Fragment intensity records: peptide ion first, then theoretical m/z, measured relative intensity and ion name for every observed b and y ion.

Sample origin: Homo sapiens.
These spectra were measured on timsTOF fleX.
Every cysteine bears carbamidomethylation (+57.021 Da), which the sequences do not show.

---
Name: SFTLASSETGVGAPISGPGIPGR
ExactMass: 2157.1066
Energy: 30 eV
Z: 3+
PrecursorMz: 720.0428
masses: [298.679, 327.190, 329.193, 370.706, 449.239, 475.775, 499.299, 520.277, 539.804, 596.352, 607.309, 653.373, 694.341, 740.405, 823.383, 853.489, 855.444, 911.987, 924.431, 950.542, 962.510, 981.452, 1078.600, 1080.521, 1137.542, 1208.579, 1234.690]
heights: [11, 26, 33, 40, 38, 39, 38, 20, 23, 53, 20, 29, 27, 52, 37, 5, 20, 40, 11, 100, 28, 23, 17, 21, 18, 20, 5]
ann: ["y6^2+", "y7^2+", "y3", "y8^2+", "b4", "y10^2+", "y5", "b5", "y12^2+", "y6", "b6", "y7", "b7", "y8", "b8", "y9", "y19^2+", "y20^2+", "b9", "y10", "y21^2+", "b10", "y12", "b11", "b12", "b13", "y14"]

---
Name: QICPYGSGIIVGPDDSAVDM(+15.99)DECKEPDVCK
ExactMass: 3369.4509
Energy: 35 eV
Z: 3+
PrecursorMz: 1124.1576
masses: [402.181, 582.755, 662.297, 771.299, 806.350, 1089.540, 1091.932, 1141.467, 1188.608, 1198.009, 1485.146]
heights: [80, 36, 62, 100, 62, 50, 67, 51, 28, 46, 61]
ann: ["b3", "y9^2+", "b5", "y12^2+", "b7", "b10", "y19^2+", "y20^2+", "b11", "y21^2+", "y27^2+"]

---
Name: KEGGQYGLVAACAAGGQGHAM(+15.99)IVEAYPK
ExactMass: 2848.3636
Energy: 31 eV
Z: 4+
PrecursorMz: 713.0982
masses: [466.745, 502.264, 607.309, 653.316, 680.340, 708.851, 720.331, 737.361, 772.880, 808.398, 833.415, 888.414, 923.932, 932.484, 959.451, 966.496, 1003.521, 1008.985, 1037.534, 1074.558]
heights: [58, 58, 36, 78, 70, 45, 29, 85, 85, 91, 54, 97, 76, 31, 96, 65, 53, 100, 58, 20]
ann: ["b9^2+", "b10^2+", "y5", "b13^2+", "y12^2+", "y13^2+", "b7", "y14^2+", "y15^2+", "y16^2+", "b8", "y17^2+", "y18^2+", "b9", "y19^2+", "y8", "b10", "y20^2+", "y9", "b11"]

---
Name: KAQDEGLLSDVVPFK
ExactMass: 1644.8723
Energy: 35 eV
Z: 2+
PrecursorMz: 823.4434
masses: [391.234, 443.225, 490.302, 629.289, 742.373, 855.457, 942.489, 1017.598, 1057.516, 1074.619, 1156.584, 1203.662, 1255.653, 1318.689]
heights: [72, 100, 60, 16, 43, 45, 35, 29, 72, 42, 78, 37, 27, 64]
ann: ["y3", "b4", "y4", "b6", "b7", "b8", "b9", "y9", "b10", "y10", "b11", "y11", "b12", "y12"]

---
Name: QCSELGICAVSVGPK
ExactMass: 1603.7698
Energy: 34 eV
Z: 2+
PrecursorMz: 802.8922
masses: [244.166, 289.096, 376.129, 487.287, 505.171, 586.356, 618.255, 657.393, 788.361, 817.424, 930.508, 987.529, 1100.613, 1229.656, 1316.688]
heights: [66, 43, 58, 57, 24, 59, 48, 45, 10, 100, 23, 53, 34, 38, 43]
ann: ["y2", "b2", "b3", "y5", "b4", "y6", "b5", "y7", "b7", "y8", "y9", "y10", "y11", "y12", "y13"]

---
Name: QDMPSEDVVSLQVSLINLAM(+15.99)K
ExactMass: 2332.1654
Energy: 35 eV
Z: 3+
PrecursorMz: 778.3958
masses: [478.269, 592.312, 705.396, 803.288, 902.356, 905.512, 1004.581, 1045.547, 1088.456, 1329.599]
heights: [81, 94, 54, 59, 63, 100, 17, 35, 43, 14]
ann: ["y4", "y5", "y6", "b7", "b8", "y8", "y9", "y19^2+", "b10", "b12"]

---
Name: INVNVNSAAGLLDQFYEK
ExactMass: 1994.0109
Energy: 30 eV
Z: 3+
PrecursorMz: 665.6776
masses: [228.134, 439.219, 441.246, 471.732, 528.274, 540.314, 586.287, 592.303, 654.357, 671.338, 714.346, 741.389, 812.426, 829.373, 883.463, 940.485, 941.471, 942.457, 1053.569, 1055.541, 1112.562, 1166.653, 1183.599, 1254.636]
heights: [13, 36, 67, 25, 89, 54, 36, 46, 38, 25, 42, 8, 69, 67, 38, 47, 8, 100, 31, 8, 64, 19, 8, 8]
ann: ["b2", "y3", "b4", "y7^2+", "y8^2+", "b5", "y4", "y10^2+", "b6", "y12^2+", "y5", "b7", "b8", "y6", "b9", "b10", "y17^2+", "y7", "b11", "y8", "y9", "b12", "y10", "y11"]

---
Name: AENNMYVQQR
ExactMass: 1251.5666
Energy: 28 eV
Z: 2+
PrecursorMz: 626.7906
masses: [431.236, 530.305, 693.368, 822.345, 938.451, 1052.494]
heights: [100, 43, 74, 32, 12, 35]
ann: ["y3", "y4", "y5", "b7", "y7", "y8"]